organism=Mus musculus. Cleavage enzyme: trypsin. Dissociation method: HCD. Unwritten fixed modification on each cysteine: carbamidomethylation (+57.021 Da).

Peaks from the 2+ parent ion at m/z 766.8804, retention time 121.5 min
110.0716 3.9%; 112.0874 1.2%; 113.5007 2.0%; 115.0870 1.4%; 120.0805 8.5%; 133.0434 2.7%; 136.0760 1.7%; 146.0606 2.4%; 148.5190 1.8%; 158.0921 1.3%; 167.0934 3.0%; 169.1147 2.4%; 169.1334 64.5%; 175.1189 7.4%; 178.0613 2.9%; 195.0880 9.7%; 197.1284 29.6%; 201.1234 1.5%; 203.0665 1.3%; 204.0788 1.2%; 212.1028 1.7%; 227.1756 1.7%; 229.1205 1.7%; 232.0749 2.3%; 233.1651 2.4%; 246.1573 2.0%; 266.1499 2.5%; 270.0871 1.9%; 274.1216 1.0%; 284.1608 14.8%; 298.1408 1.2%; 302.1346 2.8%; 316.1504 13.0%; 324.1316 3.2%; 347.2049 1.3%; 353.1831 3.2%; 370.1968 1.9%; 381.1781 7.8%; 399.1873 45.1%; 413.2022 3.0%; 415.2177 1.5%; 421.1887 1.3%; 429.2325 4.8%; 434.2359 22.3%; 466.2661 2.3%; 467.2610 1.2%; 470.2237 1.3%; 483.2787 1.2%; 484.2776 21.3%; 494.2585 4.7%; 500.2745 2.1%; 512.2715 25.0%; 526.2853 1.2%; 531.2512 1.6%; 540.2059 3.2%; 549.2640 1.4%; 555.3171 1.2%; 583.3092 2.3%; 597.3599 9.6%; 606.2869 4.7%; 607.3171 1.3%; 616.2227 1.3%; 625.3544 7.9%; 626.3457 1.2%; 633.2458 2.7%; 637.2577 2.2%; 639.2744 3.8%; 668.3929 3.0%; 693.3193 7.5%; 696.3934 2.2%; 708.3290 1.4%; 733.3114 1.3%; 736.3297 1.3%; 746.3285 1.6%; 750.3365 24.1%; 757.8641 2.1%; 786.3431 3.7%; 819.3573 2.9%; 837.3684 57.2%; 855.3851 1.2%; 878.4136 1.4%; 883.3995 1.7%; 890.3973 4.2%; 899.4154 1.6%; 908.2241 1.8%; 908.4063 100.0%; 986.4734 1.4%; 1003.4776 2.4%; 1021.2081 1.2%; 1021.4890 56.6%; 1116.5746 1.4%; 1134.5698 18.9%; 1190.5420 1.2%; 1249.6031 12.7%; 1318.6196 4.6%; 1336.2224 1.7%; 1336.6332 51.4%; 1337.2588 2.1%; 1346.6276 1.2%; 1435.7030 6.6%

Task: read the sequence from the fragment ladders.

Taking the precursor at m/z 766.8804 with its charge of 2+, we get a neutral mass of 1531.746 Da.

Take water plus a proton (19.018) as the start and read the y series from the C-terminus:
y1 175.1189: +156.1011 = R
y2 246.1573: +71.0384 = A
y3 347.2049: +101.0476 = T
y4 434.2359: +87.0310 = S
y5 549.2640: +115.0281 = D
y6 606.2869: +57.0229 = G
y7 693.3193: +87.0324 = S
y8 750.3365: +57.0172 = G
y9 837.3684: +87.0319 = S
y10 908.4063: +71.0379 = A
y11 1021.4890: +113.0827 = L/I
y12 1134.5698: +113.0808 = L/I
y13 1249.6031: +115.0333 = D
y14 1336.6332: +87.0301 = S
y15 1435.7030: +99.0698 = V
The last y ion falls 97.05 short of MH+, which corresponds to P

Take a proton (1.007) as the start and read the b series from the N-terminus:
b2 197.1284: +196.1211 = perhaps P + V (order unknown)
b3 284.1608: +87.0324 = S
b4 399.1873: +115.0265 = D
b5 512.2715: +113.0842 = L/I
b6 625.3544: +113.0829 = L/I
b7 696.3934: +71.0390 = A

Match: PVSDLLASGSGDSTAR, calculated mass 1531.748 Da. The masses do not tell L from I, so that choice is not read from the ladders.

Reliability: 0.99
Fragment assignments: 112.0874 (imm. R-NH3); 158.0921 (y1-NH3); 169.1334 (a2); 175.1189 (y1); 197.1284 (b2); 201.1234 (internal DL-CO); 203.0665 (internal SD); 227.1756 (internal LL); 229.1205 (internal DL); 246.1573 (y2); 266.1499 (b3-H2O); 284.1608 (b3); 298.1408 (internal SDL-H2O); 302.1346 (internal VSD); 316.1504 (internal SDL); 347.2049 (y3); 381.1781 (b4-H2O); 399.1873 (b4); 415.2177 (internal VSDL); 429.2325 (internal SDLL); 434.2359 (y4); 484.2776 (a5); 494.2585 (b5-H2O); 512.2715 (b5); 531.2512 (y5-H2O); 549.2640 (y5); 597.3599 (a6); 606.2869 (y6); 625.3544 (b6); 668.3929 (a7); 693.3193 (y7); 696.3934 (b7); 733.3114 (y8-NH3); 750.3365 (y8); 819.3573 (y9-H2O); 837.3684 (y9); 890.3973 (y10-H2O); 908.4063 (y10); 1003.4776 (y11-H2O); 1021.4890 (y11); 1116.5746 (y12-H2O); 1134.5698 (y12); 1249.6031 (y13); 1318.6196 (y14-H2O); 1336.6332 (y14); 1435.7030 (y15)